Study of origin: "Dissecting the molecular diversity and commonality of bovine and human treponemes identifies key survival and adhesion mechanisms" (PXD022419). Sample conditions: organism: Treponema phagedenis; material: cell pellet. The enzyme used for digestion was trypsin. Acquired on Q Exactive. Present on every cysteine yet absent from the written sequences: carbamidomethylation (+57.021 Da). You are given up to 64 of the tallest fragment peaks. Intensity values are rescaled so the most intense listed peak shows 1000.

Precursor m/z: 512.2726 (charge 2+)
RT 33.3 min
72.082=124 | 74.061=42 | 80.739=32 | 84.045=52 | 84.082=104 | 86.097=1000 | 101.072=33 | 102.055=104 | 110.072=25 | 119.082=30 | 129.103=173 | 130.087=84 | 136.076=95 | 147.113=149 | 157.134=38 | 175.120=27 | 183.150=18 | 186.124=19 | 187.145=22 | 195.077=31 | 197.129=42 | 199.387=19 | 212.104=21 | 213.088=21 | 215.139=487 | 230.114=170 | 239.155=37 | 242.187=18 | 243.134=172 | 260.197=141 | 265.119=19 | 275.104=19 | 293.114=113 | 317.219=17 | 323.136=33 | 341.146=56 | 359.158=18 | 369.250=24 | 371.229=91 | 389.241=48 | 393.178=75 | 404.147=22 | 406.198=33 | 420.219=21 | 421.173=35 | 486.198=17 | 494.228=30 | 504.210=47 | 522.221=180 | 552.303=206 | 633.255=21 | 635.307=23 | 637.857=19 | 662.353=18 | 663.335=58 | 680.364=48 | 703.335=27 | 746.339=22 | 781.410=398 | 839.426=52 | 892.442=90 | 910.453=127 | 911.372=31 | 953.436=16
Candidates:
* LETQYEIK	99%
Mods: none; Precursor error: +2.2 ppm; Bonds covered: 7 of 7; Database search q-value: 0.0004; Protein: Flagellar M-ring protein (fliF, A0A0B7GQF1); Position in protein: 248-255
Assignments: immonium T (74.061) | immonium E-H2O (84.045) | immonium K-NH3 (84.082) | immonium L/I (86.097) | immonium Q (101.072) | immonium E (102.055) | y1-H2O (129.103) | y1-NH3 (130.087) | immonium Y (136.076) | y1 (147.113) | internal TQ-H2O (212.104) | a2 (215.139) | internal TQ (230.114) | y2-H2O (242.187) | b2 (243.134) | y2 (260.197) | internal YE-CO (265.119) | internal YE-H2O (275.104) | internal YE (293.114) | internal ETQ-H2O (341.146) | internal ETQ (359.158) | y3-H2O (371.229) | y3 (389.241) | internal TQY (393.178) | internal YEI (406.198) | internal QYE (421.173) | internal ETQY (522.221) | y4 (552.303) | b5 (635.307) | y5-H2O (662.353) | y5-NH3 (663.335) | y5 (680.364) | b6-H2O (746.339) | y6 (781.410) | y7-H2O (892.442) | y7 (910.453)